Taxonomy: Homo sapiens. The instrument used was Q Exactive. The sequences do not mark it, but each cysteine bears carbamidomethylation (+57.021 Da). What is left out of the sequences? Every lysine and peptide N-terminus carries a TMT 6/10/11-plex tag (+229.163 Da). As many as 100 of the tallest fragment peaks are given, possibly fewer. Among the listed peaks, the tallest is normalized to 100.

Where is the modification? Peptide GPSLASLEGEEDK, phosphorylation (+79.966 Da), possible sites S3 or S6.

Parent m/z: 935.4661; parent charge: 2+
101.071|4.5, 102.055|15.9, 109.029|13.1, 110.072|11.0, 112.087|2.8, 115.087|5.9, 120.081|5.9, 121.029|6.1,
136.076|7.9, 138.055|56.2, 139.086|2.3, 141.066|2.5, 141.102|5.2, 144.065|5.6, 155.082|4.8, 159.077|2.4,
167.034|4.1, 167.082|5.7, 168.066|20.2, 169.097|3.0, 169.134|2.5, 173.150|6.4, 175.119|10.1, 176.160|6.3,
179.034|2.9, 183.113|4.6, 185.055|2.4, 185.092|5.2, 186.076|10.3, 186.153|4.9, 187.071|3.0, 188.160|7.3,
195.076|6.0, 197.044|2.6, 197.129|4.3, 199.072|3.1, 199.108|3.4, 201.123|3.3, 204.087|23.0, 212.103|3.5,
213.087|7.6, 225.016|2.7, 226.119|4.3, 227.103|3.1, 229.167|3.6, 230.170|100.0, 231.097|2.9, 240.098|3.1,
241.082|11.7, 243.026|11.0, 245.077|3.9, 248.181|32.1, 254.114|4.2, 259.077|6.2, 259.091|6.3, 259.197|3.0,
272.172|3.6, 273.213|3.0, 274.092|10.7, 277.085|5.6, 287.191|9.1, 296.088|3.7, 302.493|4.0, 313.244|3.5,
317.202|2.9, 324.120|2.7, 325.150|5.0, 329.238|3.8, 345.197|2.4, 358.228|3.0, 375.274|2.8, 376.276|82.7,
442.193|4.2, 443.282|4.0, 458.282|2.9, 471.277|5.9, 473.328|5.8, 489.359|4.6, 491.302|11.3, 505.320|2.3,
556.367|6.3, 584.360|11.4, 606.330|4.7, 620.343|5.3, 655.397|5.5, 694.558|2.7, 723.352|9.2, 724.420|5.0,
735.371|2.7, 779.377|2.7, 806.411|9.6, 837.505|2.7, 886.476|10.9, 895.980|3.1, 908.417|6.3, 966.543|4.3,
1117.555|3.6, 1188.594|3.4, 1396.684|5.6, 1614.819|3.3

b3 at 471.277, b4 at 584.360 and b5 at 655.397 will fit S6 but will not fit S3. Position of the modification: S6. Written out: GPSLAS[Phospho]LEGEEDK.

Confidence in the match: almost certain, 99%
Peak annotations: {"y1": 376.28, "y2": 491.30, "y3": 620.34, "y5": 806.41, "b1": 287.19, "b3": 471.28, "b4": 584.36, "b5": 655.40, "y8-H3PO4": 1117.56, "y9-H3PO4": 1188.59, "b6-H3PO4": 724.42, "b7-H3PO4": 837.51, "b8-H3PO4": 966.54, "b12-H3PO4": 1396.68, "a1": 259.20, "a3": 443.28, "a4": 556.37, "p-H3PO4^2": 886.48, "imm E": 102.06, "whole tag": 230.17}